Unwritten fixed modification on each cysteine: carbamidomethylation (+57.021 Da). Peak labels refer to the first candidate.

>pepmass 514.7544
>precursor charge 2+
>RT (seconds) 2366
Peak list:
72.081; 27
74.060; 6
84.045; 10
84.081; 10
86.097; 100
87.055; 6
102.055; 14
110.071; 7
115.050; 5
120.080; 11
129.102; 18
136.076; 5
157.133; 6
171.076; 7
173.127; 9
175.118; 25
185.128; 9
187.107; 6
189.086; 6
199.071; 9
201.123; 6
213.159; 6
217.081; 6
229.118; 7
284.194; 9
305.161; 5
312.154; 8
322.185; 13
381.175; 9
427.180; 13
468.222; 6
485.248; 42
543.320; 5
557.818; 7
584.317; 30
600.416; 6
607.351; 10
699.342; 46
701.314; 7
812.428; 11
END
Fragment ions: 72.081 imm V, 84.045 imm E-H2O, 86.097 imm L/I, 102.055 a1, 120.080 imm F, 136.076 imm Y, 173.127 SL-CO internal, 175.118 y1, 189.086 a2, 199.071 b2-H2O, 201.123 SL internal, 217.081 b2, 229.118 LD internal, 305.161 y2-NH3, 312.154 b3-H2O, 322.185 y2, 427.180 b4-H2O, 468.222 y3-NH3, 485.248 y3, 584.317 y4, 699.342 y5, 812.428 y6
First choice: ESLDVYFR
Confidence: confident
Runners-up: -
Modifications: none; Molecular formula: C47H69N11O15; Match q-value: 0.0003; Measured neutral mass: 1027.494 Da

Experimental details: Material from Burkholderia sp. H5.7(2011) was analysed. Sample details: strain: SRS-46; genome: SAMN08567954; material: cells; treatment: uranyl nitrate; dose: 1000 µM uranium; time: 1 day; medium: 4 M medium with 0.04% yeast extract. Proteolysis was carried out with trypsin. Instrument: Q Exactive.